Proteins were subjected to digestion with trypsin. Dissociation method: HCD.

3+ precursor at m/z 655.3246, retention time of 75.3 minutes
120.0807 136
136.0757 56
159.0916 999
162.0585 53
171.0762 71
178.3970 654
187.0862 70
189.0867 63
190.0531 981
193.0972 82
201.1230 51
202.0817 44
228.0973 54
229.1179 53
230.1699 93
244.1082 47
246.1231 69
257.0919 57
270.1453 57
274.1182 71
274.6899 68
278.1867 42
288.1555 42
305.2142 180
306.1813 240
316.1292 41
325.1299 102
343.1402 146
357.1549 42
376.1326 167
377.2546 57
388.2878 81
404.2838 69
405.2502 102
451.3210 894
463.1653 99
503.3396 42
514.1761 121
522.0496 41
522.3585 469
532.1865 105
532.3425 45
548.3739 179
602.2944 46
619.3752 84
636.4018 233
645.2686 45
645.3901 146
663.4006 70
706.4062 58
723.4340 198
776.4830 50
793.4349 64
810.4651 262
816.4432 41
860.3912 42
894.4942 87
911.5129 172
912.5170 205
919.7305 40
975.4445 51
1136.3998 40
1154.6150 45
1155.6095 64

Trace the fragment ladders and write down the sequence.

Neutral mass 1962.952 Da (precursor m/z 655.3246, 3+).

The y ions, taken from the C-terminus, build up from water plus a proton (19.018):
y1 451.3210: +432.3032 = K(+304.21)
y2 522.3585: +71.0375 = A
y3 636.4018: +114.0433 = N
y4 723.4340: +87.0322 = S
y5 810.4651: +87.0311 = S
y6 911.5129: +101.0478 = T
y8 1154.6150: +243.1021 = a gap that fits D + Q, or E + N, or G + W (order open)
From the end of the y ladder to the whole peptide (MH+): 809.34 = a stretch of undetermined residues

b ions: N-terminus first, starting mass one proton (1.007):
b1 190.0531: +189.0458 = M(+15.99) with the terminal +42.01
b2 376.1326: +186.0795 = W
b3 463.1653: +87.0327 = S

Across the two ladders, b 463.1653 to the complement of y 1154.6150: 347.19 = a stretch of undetermined residues

So far the sequence reads [Acetyl]-M[Oxidation]WS[347.19][243.1021]TSSNAK[TMTpro], with masses in place of the unread parts.

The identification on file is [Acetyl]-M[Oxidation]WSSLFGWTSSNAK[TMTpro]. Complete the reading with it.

SLF accounts for the 347.19 gap (calc. 347.185).
GW accounts for the 243.1021 gap (calc. 243.101).
The peptide's calculated mass is 1962.947 Da.

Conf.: 0.99
Peak identities: Imm-F at 120.0807, Imm-W at 159.0916, a1 at 162.0585, TS-H2O internal at 171.0762, TS internal at 189.0867, b1 at 190.0531, SL internal at 201.1230, SN internal at 202.0817, GW internal at 244.1082, WS-CO internal at 246.1231, SSL-H2O internal at 270.1453, WS internal at 274.1182, SSL internal at 288.1555, cleaved tag at 305.2142, b2 at 376.1326, y1 at 451.3210, b3 at 463.1653, y2 at 522.3585, b4-H2O at 532.1865, y3-NH3 at 619.3752, y3 at 636.4018, b5-H2O at 645.2686, y4-NH3 at 706.4062, y4 at 723.4340, y5-NH3 at 793.4349, y5 at 810.4651, y6-NH3 at 894.4942, y6 at 911.5129, y8 at 1154.6150